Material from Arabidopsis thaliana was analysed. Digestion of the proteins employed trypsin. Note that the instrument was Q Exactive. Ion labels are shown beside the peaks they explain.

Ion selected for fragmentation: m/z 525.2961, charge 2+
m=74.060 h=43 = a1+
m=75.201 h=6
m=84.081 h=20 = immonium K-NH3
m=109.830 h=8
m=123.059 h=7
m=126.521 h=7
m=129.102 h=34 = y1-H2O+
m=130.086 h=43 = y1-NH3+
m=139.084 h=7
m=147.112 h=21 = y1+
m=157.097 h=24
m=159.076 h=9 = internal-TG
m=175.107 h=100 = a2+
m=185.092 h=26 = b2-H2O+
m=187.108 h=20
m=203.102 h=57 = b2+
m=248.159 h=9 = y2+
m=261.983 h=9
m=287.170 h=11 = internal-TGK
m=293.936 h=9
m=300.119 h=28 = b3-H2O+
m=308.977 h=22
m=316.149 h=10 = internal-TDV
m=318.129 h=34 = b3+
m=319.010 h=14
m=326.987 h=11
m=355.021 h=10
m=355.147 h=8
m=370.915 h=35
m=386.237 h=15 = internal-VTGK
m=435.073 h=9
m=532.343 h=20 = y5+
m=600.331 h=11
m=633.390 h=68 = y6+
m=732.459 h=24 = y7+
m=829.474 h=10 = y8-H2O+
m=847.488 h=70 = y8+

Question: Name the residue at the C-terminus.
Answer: Lysine, i.e. K.

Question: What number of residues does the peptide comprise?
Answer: 10 residues long.

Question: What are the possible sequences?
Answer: {"TTDVTGKVTK": "99%"}

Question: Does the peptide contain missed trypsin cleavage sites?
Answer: Yes; the enzyme missed 1, after K7.

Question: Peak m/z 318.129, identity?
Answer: That peak, m/z 318.129, is b3+: the first 3 residues (TTD), charge 1+.

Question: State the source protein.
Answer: Elongation factor Tu, chloroplastic (TUFA, P17745), residues 412 to 421 (shared; other genes: 2).